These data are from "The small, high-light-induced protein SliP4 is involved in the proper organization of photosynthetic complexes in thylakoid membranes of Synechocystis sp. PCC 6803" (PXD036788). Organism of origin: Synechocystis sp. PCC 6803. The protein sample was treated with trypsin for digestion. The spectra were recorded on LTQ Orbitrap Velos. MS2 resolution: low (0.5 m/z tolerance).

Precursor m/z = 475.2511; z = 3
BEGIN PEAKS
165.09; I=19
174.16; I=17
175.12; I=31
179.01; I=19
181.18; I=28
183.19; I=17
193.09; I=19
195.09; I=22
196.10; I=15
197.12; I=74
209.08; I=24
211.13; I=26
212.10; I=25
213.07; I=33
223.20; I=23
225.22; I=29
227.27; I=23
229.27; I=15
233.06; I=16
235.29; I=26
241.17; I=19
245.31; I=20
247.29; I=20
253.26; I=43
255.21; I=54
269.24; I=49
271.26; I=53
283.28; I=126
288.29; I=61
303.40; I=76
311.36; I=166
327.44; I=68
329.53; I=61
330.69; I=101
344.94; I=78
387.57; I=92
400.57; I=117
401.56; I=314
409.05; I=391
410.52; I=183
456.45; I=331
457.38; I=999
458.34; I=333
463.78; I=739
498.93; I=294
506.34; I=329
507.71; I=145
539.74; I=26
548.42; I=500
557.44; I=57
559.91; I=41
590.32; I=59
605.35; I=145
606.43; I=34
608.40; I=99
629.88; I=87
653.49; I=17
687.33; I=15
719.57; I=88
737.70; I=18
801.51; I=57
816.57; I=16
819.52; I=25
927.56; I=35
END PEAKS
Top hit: FYVPTPNVW[+31.9898]LR
Estimated confidence: 90%
Mods: dioxidation on W9; Elemental formula: C69H98N16O17; Backbone bonds with an ion: 6 of 10; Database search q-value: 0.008; Species: Synechocystis sp.; Order not shown by the fragments: F1-Y2, V3-T5, L10-R11
Peak annotations: 409.05 y6^2, 506.34 y3, 401.56 b7-18^2, 498.93 y8-18^2, 410.52 b7^2 or b3, 311.36 b2, 605.35 y4, 507.71 y8^2 or b4, 283.28 a2, 608.40 b5, 719.57 y5, 303.40 y4^2, 288.29 y2, 557.44 y9^2, 801.51 b7-18, 606.43 y4 iso1, 819.52 b7, 816.57 y6